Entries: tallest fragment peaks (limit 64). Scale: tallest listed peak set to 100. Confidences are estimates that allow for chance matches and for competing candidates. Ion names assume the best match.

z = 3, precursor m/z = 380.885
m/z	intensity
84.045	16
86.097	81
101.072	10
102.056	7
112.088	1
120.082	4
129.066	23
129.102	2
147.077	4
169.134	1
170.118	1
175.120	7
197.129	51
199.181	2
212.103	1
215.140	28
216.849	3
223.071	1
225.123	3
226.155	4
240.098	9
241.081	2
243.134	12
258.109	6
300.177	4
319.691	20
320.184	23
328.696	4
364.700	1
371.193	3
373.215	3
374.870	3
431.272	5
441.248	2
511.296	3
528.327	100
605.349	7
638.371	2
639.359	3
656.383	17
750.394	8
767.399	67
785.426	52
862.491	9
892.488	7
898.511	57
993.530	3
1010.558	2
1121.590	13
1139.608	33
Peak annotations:
y1 175.12
y3 431.27
y4 528.33
y5 656.38
y5++ 328.70
y6 785.43
y7 898.51
y7+++ 300.18
b2 243.13
y4-NH3 511.30
y5-NH3 639.36
y5-NH3++ 320.18
y7-NH3++ 441.25
b2-H2O 225.12
a1 102.06
a2 215.14
int PK 226.16
int EQ-H2O 240.10
int EQ 258.11
int IEQ 371.19
E-H2O immonium 84.05
L/I immonium 86.10
Q immonium 101.07
R-NH3 immonium 112.09
Assignment: EIIEQPKQR
Match probability: 0.99
Other contenders: none in contention
Monoisotopic mass: 1139.6299 Da
Backbone bonds with an ion: 6 of 8
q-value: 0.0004
Residues whose order the peaks leave open: E1-I2, K7-Q8

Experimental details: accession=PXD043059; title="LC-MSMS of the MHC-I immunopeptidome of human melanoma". The sample material stems from Homo sapiens. Recorded for this sample: extract: MHC class I immunoprecipitated peptides. The spectra come from peptides that were not subjected to protease digestion. Instrument for these spectra: orbitrap.